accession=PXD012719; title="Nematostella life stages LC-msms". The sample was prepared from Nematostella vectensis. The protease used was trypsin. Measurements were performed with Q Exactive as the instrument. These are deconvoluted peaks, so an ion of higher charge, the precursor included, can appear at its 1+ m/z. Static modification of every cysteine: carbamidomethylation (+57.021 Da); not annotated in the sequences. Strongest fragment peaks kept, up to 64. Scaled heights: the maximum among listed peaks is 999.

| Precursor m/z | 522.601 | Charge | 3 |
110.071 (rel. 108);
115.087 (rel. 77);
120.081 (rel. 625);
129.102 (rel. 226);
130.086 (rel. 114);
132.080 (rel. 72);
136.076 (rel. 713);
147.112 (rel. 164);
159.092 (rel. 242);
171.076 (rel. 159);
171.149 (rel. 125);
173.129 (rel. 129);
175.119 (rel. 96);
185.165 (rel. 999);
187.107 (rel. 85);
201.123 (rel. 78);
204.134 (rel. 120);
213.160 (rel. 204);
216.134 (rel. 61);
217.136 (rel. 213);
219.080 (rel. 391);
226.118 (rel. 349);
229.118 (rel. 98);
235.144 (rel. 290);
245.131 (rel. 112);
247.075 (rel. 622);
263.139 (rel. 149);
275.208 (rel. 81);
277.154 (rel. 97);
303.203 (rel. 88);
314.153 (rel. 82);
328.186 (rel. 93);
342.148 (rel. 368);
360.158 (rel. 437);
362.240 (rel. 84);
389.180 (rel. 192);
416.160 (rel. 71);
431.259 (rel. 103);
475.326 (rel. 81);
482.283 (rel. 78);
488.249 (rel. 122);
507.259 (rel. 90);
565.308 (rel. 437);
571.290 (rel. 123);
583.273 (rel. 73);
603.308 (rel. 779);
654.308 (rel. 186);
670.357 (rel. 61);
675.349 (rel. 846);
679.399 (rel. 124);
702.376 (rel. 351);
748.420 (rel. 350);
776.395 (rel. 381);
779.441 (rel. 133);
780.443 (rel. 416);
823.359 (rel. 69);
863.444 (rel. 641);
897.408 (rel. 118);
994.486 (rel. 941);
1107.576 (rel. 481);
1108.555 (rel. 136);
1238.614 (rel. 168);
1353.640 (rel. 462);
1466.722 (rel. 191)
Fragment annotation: {"y_1": 147.112, "y_2": 275.208, "y_3": 362.240, "y_4": 475.326, "y_7": 748.420, "y_8": 863.444, "y_9": 994.486, "y_10": 1107.576, "y_11": 1238.614, "y_12": 1353.640, "y_13": 1466.722, "b_2": 213.160, "b_3": 328.186, "y_1-18": 129.102, "y_1-17": 130.086, "a_2": 185.165, "internal-LDM": 360.158}
Sequence: VLDMLMDGSELSKK (firm, 99%)
Calculated mass: 1564.7841 Da
Intensity explained: 35%
Source protein: Aminotransferase class I/classII large domain-containing protein (NEMVEDRAFT_v1g113623, A7SCT4)
Location: 300-313
Measured neutral mass: 1564.781 Da
Order not fixed by the main ion series: G8-E10